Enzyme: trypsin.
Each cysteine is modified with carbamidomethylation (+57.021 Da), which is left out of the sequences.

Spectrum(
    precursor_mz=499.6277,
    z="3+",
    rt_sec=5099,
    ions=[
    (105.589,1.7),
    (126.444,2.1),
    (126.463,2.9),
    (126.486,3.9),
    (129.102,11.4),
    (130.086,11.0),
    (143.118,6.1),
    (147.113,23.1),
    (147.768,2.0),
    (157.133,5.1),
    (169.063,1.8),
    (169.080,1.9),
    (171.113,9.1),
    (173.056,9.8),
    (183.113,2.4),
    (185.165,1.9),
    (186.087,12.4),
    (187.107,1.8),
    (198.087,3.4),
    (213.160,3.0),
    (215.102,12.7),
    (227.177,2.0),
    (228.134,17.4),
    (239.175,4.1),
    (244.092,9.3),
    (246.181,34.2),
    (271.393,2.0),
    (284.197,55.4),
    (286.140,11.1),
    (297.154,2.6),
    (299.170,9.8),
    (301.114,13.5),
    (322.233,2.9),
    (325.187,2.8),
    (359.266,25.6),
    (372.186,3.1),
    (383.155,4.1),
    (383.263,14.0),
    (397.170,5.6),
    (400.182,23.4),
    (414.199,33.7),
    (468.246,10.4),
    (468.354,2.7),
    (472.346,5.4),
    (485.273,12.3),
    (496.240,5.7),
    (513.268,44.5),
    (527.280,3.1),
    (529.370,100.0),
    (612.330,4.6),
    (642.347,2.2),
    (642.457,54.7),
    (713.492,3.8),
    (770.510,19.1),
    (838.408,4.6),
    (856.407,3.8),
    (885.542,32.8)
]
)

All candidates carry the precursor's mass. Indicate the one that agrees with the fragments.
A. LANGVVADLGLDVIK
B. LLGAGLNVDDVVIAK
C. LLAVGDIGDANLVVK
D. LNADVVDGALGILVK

D (LNADVVDGALGILVK).

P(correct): 99%
Explained peaks: 129.102 = y1-H2O+ | 130.086 = y1-NH3+ | 143.118 = int. LG-CO | 147.113 = y1+ | 171.113 = int. LG | 173.056 = int. DG | 185.165 = int. LV-CO | 186.087 = int. NA | 187.107 = int. DV-CO | 213.160 = int. LV | 215.102 = int. DV | 227.177 = int. IL | 228.134 = b2+ | 244.092 = int. DGA | 246.181 = y2+ | 284.197 = int. LGI | 286.140 = int. ADV | 299.170 = b3+ | 301.114 = int. NAD | 359.266 = y3+ | 383.263 = int. GILV | 397.170 = b4-NH3+ | 400.182 = int. NADV | 414.199 = b4+ | 472.346 = y4+ | 485.273 = a5+ | 496.240 = b5-NH3+ | 513.268 = b5+ | 529.370 = y5+ | 612.330 = b6+ | 642.457 = y6+ | 713.492 = y7+ | 770.510 = y8+ | 885.542 = y9+